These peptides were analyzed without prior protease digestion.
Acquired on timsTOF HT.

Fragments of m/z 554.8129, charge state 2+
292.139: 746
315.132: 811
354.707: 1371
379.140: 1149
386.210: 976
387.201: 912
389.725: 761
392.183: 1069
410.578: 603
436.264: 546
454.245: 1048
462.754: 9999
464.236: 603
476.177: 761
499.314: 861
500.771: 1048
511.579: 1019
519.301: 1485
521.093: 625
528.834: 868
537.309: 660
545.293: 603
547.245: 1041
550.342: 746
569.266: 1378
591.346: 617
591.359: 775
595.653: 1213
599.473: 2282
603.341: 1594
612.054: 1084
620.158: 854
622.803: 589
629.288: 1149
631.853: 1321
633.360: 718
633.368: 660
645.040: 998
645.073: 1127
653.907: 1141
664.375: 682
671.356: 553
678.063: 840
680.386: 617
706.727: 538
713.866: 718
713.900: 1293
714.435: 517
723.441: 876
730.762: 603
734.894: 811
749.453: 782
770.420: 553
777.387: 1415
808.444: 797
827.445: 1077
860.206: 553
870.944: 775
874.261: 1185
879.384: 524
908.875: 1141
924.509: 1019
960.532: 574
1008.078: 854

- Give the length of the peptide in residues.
  Peptide length = 10 residues.

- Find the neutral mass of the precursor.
  Multiplying (m/z − 1.00728) by 2 gives a neutral mass of 1107.611 Da.

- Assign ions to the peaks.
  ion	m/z
y3	392.183
y5	633.360
y6	770.420
y7	827.445
y8	924.509
y8²⁺	462.754
y9²⁺	519.301
y8-NH3²⁺	454.245
int PGH	292.139

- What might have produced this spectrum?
  ALPGHLKPFE, 99%

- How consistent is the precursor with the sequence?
  From the calculated m/z, 554.8111, an error of +3.2 ppm follows.

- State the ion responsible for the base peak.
  The peak at m/z 462.754 comes from y8²⁺, that is, the last 8 residues (PGHLKPFE), charge 2+.

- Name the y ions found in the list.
  y3, y5, y6, y7, y8 and y9.